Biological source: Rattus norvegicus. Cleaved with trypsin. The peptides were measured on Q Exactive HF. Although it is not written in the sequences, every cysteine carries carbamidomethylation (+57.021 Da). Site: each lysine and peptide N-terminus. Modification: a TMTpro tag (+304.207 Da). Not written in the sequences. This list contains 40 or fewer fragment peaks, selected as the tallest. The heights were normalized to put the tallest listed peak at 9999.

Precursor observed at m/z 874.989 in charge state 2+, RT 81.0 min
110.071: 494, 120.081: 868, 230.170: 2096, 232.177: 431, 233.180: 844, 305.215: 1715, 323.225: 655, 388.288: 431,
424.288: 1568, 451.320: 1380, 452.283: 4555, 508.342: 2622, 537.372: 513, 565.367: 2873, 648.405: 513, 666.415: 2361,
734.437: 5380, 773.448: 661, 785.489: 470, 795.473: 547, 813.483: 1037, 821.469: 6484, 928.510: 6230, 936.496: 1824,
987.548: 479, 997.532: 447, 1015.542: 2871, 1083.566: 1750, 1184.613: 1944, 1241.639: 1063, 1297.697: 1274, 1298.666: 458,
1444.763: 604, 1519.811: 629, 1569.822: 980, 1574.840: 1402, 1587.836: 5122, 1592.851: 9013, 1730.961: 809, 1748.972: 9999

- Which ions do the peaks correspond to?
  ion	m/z
y1	451.320
y2	508.342
y4	734.437
y5	821.469
y6	936.496
y7	1083.566
y8	1184.613
y9	1297.697
b1	452.283
b2	565.367
b3	666.415
b4	813.483
b5	928.510
b6	1015.542
b8	1241.639
b9	1298.666
b3-H2O	648.405
b4-H2O	795.473
b6-H2O	997.532
a1	424.288
a2	537.372
a4	785.489
a6	987.548
parent	1748.972
imm F	120.081
cleaved tag	305.215

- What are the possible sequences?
  FLTFDSPEGK
Probability: 99%

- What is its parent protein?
  Threonine--tRNA ligase, mitochondrial (Tars2, Q68FW7), residues 124 to 133.

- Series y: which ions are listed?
  y1, y2, y4, y5, y6, y7, y8 and y9.